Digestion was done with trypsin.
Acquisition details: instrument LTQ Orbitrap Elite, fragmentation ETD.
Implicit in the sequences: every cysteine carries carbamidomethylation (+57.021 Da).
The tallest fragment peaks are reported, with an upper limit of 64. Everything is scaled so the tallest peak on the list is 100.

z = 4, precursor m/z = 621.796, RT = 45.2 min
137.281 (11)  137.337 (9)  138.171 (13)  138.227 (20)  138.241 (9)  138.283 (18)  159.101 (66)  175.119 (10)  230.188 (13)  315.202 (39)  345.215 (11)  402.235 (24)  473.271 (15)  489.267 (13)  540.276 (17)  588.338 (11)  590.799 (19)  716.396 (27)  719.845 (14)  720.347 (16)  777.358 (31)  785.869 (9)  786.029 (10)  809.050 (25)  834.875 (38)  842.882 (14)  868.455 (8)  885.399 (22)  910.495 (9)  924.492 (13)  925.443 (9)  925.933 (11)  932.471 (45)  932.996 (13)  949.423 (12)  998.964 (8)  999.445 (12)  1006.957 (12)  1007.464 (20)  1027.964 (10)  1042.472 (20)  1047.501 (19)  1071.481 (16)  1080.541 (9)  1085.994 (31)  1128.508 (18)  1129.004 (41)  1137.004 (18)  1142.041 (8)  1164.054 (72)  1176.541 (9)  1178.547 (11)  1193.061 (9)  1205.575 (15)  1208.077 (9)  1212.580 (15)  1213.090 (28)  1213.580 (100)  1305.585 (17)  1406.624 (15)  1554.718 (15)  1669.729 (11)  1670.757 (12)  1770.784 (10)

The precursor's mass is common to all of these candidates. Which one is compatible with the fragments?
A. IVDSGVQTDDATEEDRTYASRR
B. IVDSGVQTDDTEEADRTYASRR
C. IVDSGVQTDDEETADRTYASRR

C, i.e. IVDSGVQTDDEETADRTYASRR. How many c and z ions match? 22 for A, 24 for B and 27 for C.

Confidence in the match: 99%
Fragment annotation: [(175.12, "y1"), (159.10, "z1"), (315.20, "z2"), (402.24, "z3"), (473.27, "z4"), (540.28, "z9^2"), (590.80, "z10^2"), (719.85, "z12^2"), (777.36, "z13^2"), (834.88, "z14^2"), (885.40, "z15^2"), (949.42, "z16^2"), (998.96, "z17^2"), (1128.51, "z20^2"), (230.19, "c2"), (345.22, "c3"), (489.27, "c5"), (588.34, "c6"), (716.40, "c7"), (932.47, "c9"), (1047.50, "c10"), (1176.54, "c11"), (1305.59, "c12"), (1406.62, "c13"), (1006.96, "c18^2"), (1042.47, "c19^2"), (1085.99, "c20^2"), (1164.05, "c21^2"), (1554.72, "z13+H"), (1770.78, "z15+H"), (720.35, "z12^2 isotope"), (1007.46, "c18^2 isotope"), (1129.00, "z20^2 isotope")]